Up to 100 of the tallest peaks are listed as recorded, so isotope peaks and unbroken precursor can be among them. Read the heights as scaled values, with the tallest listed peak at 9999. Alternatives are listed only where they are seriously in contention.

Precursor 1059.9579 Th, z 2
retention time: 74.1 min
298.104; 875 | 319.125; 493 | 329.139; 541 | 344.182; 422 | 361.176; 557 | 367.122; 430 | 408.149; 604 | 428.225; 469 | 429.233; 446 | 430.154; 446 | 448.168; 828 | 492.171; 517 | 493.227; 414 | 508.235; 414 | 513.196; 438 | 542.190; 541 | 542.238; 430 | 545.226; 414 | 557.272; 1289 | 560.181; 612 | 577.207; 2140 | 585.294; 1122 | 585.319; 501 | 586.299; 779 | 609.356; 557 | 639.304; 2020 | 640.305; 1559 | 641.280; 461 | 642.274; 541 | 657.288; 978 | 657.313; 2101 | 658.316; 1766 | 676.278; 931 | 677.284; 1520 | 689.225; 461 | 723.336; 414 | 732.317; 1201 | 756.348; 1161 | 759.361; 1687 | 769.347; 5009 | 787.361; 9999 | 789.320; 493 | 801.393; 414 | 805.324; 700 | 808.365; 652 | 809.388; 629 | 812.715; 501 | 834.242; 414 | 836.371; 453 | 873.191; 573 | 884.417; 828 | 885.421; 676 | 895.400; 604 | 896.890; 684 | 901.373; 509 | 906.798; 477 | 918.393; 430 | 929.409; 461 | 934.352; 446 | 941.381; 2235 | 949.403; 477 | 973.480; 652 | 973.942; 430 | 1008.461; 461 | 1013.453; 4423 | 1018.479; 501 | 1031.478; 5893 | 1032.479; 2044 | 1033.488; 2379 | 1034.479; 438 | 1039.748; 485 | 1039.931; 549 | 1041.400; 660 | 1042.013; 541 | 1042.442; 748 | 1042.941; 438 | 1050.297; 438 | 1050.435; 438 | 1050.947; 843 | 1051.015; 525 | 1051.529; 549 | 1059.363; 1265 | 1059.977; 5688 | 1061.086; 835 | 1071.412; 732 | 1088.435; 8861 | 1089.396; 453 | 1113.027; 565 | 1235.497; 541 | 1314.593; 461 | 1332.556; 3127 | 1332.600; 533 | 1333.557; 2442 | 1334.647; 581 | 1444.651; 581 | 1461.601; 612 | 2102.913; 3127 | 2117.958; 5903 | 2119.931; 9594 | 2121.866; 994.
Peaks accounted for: 319.125 -> y3; 448.168 -> y4; 577.207 -> y5; 676.278 -> y6; 805.324 -> y7; 934.352 -> y8; 1088.435 -> y10; 1235.497 -> y11; 1332.556 -> y12; 1461.601 -> y13; 428.225 -> b3; 557.272 -> b4; 787.361 -> b6; 884.417 -> b7; 1031.478 -> b8; 1314.593 -> b11; 430.154 -> y4-H2O; 560.181 -> y5-NH3; 1071.412 -> y10-NH3; 641.280 -> b5-NH3; 769.347 -> b6-H2O; 1013.453 -> b8-H2O; 759.361 -> a6; 1050.947 -> precursor-H2O++; 657.288 -> internal PFPGEE; 885.421 -> b7 13C; 1032.479 -> b8 13C; 1033.488 -> b8 13C2; 1333.557 -> y12 13C
Hits:
  LWQETEPFPGEEVEEGNE [0.99]
Calculated mass: 2117.9066 Da | Mass error: -2.5 ppm | Matched intensity: 46% | Bonds covered: 12 of 17

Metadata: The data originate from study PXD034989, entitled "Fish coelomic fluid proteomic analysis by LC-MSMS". Protease: trypsin. Spectrometer: timsTOF Pro.